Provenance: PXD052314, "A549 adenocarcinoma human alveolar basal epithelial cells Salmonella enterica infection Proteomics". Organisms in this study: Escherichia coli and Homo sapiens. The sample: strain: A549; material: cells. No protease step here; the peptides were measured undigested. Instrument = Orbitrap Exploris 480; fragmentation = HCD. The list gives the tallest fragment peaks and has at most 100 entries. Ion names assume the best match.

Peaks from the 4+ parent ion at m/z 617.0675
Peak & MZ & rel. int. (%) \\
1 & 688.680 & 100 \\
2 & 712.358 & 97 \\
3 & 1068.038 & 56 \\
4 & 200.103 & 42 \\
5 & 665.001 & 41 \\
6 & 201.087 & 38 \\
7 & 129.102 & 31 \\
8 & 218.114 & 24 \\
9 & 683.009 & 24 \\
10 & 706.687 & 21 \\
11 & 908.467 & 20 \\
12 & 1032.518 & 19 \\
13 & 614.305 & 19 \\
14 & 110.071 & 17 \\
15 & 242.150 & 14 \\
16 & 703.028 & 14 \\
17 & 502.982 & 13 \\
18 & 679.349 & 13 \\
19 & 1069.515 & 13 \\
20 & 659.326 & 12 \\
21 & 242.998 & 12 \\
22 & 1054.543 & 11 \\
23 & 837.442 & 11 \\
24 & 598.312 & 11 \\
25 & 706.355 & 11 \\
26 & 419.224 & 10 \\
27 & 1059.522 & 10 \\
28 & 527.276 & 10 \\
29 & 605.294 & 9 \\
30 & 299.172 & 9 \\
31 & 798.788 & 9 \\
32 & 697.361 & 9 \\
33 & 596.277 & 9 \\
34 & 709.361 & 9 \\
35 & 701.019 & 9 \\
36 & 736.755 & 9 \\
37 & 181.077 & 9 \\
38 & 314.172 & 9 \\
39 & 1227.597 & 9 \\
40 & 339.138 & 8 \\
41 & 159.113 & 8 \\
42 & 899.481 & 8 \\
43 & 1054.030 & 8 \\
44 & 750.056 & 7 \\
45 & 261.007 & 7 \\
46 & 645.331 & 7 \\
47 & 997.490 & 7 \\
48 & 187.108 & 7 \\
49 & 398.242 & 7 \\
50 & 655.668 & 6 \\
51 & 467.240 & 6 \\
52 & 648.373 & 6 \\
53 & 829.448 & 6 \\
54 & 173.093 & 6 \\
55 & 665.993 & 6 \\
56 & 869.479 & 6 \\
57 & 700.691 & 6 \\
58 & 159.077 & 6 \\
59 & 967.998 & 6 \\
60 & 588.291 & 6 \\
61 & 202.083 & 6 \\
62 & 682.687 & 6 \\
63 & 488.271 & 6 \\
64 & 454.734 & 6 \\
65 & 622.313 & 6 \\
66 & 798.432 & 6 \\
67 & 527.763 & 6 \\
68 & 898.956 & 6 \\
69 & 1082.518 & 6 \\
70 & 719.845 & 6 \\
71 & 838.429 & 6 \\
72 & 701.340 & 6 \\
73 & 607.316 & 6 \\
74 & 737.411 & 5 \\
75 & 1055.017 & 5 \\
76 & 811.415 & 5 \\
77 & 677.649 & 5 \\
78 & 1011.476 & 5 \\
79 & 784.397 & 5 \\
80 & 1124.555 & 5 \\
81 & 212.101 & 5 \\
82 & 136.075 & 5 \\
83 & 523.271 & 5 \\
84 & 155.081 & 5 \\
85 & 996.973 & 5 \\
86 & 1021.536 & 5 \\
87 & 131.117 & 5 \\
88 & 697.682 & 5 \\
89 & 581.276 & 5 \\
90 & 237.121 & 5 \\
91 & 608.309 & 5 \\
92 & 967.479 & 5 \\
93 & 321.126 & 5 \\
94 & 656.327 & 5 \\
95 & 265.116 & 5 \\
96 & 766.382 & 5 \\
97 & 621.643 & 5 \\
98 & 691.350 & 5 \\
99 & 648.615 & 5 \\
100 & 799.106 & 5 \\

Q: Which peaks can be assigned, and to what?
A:
218.114,y2+
202.083,b2+
339.138,b3+
467.240,b4+
596.277,b5+
709.361,b6+
237.121,b6+++
837.442,b7+
419.224,b7++
527.276,b9++
1227.597,b11+
614.305,b11++
719.845,b13++
622.313,b17+++
665.001,b18+++
1032.518,b19++
688.680,b19+++
1068.038,b20++
712.358,b20+++
1124.555,b21++
750.056,b21+++
200.103,y2-H2O+
201.087,y2-NH3+
314.172,y3-NH3+
321.126,b3-H2O+
691.350,b6-H2O+
605.294,b11-H2O++
1059.522,b20-NH3++
212.101,int PN
242.150,int LQ
110.071,immonium H

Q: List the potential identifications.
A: {"SNHKELKTDSSPNQARAQAALQA": "near certain, 99%"}

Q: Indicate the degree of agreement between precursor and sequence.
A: The m/z should be 617.0677 in theory, so the error is -0.4 ppm.

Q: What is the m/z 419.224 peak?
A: That peak, m/z 419.224, is b7++: the first 7 residues (SNHKELK), charge 2+.